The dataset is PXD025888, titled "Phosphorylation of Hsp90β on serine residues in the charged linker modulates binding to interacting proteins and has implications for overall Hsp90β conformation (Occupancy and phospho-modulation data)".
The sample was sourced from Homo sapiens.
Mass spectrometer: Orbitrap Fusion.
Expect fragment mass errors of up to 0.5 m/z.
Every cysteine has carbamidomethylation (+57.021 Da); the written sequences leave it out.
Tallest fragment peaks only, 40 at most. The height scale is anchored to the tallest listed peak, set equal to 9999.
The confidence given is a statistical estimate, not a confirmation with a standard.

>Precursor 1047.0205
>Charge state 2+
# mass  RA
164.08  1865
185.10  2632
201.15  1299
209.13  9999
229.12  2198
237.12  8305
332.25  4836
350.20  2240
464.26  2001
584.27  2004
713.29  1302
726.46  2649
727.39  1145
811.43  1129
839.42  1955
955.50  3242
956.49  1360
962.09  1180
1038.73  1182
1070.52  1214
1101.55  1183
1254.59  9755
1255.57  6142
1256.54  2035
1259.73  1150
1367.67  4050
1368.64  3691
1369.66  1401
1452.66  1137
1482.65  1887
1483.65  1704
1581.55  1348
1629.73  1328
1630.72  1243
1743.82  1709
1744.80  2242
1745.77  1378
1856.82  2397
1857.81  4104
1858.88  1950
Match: HVINFDLPSDIEEYVHR[+10.0083] (prob. 99%)
PTMs: a heavy SILAC label on R17
Elemental formula: C88[13C]6H139N21[15N]4O29
Share of listed intensity explained: 78%
Backbone bonds with an ion: 11 of 16
Order not shown by the fragments: H1-V2, P8-S9, I11-E12, Y14-H16
Labelled peaks:
ion	m/z
a2+	209.13
y10+	1254.59
b2+	237.12
y10+ isotope	1255.57
b3-H2O+	332.25
y11+	1367.67
y11+ isotope	1368.64
y7+	955.50
b6+	726.46
y1+	185.10
y15+	1856.82
y14+ isotope	1744.80
b3+	350.20
y4+	584.27
b4+	464.26
b7+	839.42
y12+	1482.65
y14+	1743.82
y12+ isotope	1483.65
y7+ isotope	956.49
y13+	1629.73
y5+	713.29
y13+ isotope	1630.72
y8+	1070.52
b6+ isotope	727.39
a7+	811.43